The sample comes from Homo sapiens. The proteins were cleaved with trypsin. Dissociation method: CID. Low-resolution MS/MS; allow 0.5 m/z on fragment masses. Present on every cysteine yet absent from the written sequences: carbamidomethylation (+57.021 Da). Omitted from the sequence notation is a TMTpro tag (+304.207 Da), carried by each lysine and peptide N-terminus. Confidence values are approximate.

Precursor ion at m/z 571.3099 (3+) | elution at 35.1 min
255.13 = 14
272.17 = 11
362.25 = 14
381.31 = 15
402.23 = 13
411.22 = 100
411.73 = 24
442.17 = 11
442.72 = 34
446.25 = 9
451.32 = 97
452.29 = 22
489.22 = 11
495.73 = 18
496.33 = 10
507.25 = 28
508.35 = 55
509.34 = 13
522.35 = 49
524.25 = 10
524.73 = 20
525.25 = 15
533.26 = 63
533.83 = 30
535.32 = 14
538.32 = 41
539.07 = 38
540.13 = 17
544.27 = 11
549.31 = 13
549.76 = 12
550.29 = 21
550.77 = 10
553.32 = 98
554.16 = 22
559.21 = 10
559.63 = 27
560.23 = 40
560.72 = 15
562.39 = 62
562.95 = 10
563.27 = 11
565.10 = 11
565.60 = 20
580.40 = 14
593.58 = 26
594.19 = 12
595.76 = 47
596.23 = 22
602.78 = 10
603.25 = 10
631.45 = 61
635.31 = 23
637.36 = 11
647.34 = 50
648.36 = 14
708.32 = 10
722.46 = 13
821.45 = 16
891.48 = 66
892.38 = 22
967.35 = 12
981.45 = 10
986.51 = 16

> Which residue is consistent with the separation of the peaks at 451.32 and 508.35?
Taking the difference yields 57.03, in agreement with glycine (G), residue mass 57.02.

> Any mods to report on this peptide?
Yes, modified as follows: oxidation on M5.

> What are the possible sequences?
NLDPM(ox)PSEGK [very strong]

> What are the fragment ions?
y5²⁺ at 411.22, y1 at 451.32, b5 at 891.48, y7²⁺ at 533.26, b9²⁺ at 631.45, y2 at 508.35, b3 or y9²⁺ at 647.34, b7²⁺ at 538.32, b5 M+1 at 892.38, y1 M+1 at 452.29, p-H2O³⁺ at 565.60, y5 at 821.45, y2 M+1 at 509.34, y3 at 637.36, b8²⁺ at 602.78, b5²⁺ at 446.25